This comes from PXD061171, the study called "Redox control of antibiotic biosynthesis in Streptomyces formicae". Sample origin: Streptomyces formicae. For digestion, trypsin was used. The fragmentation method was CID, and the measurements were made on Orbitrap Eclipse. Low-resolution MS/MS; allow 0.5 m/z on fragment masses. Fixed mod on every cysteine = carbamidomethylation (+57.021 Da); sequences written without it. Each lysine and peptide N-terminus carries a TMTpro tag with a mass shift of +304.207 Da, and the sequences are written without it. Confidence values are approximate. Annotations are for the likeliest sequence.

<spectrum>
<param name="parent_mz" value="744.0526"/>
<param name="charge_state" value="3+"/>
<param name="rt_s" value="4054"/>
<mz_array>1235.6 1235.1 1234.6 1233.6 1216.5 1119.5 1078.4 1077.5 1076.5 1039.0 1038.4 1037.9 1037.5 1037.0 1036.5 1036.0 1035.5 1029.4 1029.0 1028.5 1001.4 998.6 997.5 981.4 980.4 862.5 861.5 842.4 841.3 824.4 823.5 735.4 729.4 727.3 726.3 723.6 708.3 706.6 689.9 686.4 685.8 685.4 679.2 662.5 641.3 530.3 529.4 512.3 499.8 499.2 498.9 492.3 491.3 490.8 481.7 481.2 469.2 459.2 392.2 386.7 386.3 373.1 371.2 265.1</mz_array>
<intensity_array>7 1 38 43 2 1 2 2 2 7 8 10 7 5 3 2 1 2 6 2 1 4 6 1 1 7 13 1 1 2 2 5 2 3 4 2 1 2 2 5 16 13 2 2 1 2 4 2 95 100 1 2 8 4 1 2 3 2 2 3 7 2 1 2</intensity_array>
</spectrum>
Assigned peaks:
| m/z | ion |
|---|---|
| 499.2 | y8++ |
| 1233.6 | b9 |
| 1234.6 | b9 isotope |
| 685.8 | y11++ |
| 861.5 | b6 |
| 491.3 | b2 |
| 862.5 | b6 isotope |
| 386.3 | y6++ |
| 997.5 | y8 |
| 529.4 | y4 |
| 998.6 | y8 isotope |
| 265.1 | y4++ |
| 512.3 | y4-NH3 |
| 492.3 | b2 isotope |
| 530.3 | y4 isotope |
Candidate: SVPGTDWADPELEPTRR
Confidence: fairly confident
Could also be: none
Mods: only the fixed ones; Theoretical neutral mass: 2229.1351 Da; Explained intensity: 52%; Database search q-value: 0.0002; Protein's organism: Streptomyces formicae; Observed mass: 2229.136 Da